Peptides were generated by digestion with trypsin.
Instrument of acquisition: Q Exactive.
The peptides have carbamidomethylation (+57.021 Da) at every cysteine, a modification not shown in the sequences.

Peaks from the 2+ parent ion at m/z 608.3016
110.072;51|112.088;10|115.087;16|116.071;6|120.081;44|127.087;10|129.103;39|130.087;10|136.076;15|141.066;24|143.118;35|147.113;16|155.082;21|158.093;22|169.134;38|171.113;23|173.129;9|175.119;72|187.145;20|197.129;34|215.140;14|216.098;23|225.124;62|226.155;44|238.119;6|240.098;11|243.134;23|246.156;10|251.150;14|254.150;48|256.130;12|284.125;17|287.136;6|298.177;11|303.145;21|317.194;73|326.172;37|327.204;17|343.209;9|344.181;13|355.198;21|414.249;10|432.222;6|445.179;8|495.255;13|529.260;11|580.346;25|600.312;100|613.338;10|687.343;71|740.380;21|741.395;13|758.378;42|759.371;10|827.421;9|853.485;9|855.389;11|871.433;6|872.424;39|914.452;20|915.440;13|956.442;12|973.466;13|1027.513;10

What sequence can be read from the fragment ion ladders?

Neutral precursor mass: 1214.589 Da, from m/z 608.3016 at charge 2+.

y ladder as read from the C-terminus, with water plus a proton (19.018) as the base:
y1 175.119: +156.101 = R
y2 246.156: +71.037 = A
y3 317.194: +71.038 = A
y4 432.222: +115.028 = D
y6 600.312: +168.090 = tentatively A + P, order unknown
y7 687.343: +87.031 = S
y8 758.378: +71.035 = A
y9 872.424: +114.046 = N
y10 973.466: +101.042 = T
Final y -> MH+: 242.13 = tentatively E + L/I, or K + N, order unknown

b-ion series, N-terminus onward, starting at 1.007 (a proton):
b2 243.134: +242.127 = tentatively E + L/I, or K + N, order unknown
b3 344.181: +101.047 = T
b5 529.260: +185.079 = tentatively A + N, or G + Q, order unknown

That gives <gap 242.127>TNAS<gap 168.090>DAAR; these steps do not settle the rest.

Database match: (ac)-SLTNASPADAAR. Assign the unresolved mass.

242.127 = (ac)-SL (calculated 242.127)
168.090 = PA (calculated 168.090)
Calculated mass 1214.589 Da; observed 1214.589 Da.

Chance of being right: 0.99
Peak assignments: 600.312 y6, 317.194 y3, 175.119 y1, 687.343 y7, 225.124 b2-H2O, 758.378 y8, 872.424 y9, 326.172 b3-H2O, 216.098 internal TN, 243.134 b2, 158.093 y1-NH3, 284.125 internal PAD, 215.140 a2, 344.181 b3, 973.466 y10, 256.130 internal ASP, 956.442 y10-NH3, 529.260 b5, 855.389 y9-NH3, 246.156 y2, 112.088 Imm-R-NH3, 287.136 internal TNA, 432.222 y4, 238.119 internal ASP-H2O